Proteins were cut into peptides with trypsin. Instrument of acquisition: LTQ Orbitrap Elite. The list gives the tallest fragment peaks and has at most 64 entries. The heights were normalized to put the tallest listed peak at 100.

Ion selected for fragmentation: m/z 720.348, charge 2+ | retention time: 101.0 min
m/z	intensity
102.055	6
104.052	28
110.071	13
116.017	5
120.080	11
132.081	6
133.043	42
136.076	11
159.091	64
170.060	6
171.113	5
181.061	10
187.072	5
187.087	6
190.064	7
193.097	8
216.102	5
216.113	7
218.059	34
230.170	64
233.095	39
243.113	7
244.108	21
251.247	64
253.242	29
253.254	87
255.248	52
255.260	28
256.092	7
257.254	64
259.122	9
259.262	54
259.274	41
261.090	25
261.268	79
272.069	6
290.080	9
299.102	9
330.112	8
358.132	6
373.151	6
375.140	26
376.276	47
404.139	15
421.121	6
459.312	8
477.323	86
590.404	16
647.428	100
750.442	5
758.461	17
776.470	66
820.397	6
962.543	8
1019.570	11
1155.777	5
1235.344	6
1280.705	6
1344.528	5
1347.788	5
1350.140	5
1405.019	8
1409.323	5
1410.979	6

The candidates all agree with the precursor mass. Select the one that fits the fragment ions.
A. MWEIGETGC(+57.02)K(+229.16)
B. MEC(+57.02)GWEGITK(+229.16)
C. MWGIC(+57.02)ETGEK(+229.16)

Option: B; peptide: MEC(+57.02)GWEGITK(+229.16). How many b and y ions match? 1 for A, 9 for B and 1 for C.

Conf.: 99%
Explained peaks:
ion	m/z
E immonium	102.055
M immonium	104.052
C(cam) immonium	133.043
W immonium	159.091
tag ion	230.170
a2	233.095
b2	261.090
internal GWE	373.151
y1	376.276
internal C(+57.02)GW	404.139
b3	421.121
y2-H2O	459.312
y2	477.323
y3	590.404
y4	647.428
y5-H2O	758.461
y5	776.470
y6	962.543
y7	1019.570